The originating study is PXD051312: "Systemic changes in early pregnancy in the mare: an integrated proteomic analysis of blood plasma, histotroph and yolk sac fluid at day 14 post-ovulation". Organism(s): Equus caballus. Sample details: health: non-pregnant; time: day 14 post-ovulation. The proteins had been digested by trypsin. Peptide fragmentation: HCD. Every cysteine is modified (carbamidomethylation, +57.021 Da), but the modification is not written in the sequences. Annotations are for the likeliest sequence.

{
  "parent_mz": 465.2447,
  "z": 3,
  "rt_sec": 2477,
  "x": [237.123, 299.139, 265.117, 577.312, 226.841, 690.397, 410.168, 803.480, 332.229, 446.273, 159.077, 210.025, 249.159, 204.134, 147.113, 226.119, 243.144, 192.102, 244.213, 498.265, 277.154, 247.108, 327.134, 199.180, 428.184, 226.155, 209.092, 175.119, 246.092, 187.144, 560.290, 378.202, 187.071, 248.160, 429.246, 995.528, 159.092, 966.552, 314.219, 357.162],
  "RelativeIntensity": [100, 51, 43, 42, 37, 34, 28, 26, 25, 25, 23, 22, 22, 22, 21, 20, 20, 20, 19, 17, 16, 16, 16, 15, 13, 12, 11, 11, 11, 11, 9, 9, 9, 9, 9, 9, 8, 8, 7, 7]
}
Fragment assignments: 147.113 [y1]; 204.134 [y2]; 332.229 [y3]; 446.273 [y4]; 577.312 [y5]; 690.397 [y6]; 803.480 [y7]; 966.552 [y8]; 327.134 [b2]; 428.184 [b3]; 314.219 [y3-H2O]; 429.246 [y4-NH3]; 560.290 [y5-NH3]; 410.168 [b3-H2O]; 299.139 [a2]; 378.202 [TYL internal]
Best candidate: YYTYLIMNKGK (prob. 99%)
PTMs: none; Molecular formula: C66H100N14O17S; Calculated monoisotopic mass: 1392.7112 Da; Mass error: +0.8 ppm; Cleavages seen: 9 of 10; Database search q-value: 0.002; Species: Equus caballus; Precursor neutral mass: 1392.712 Da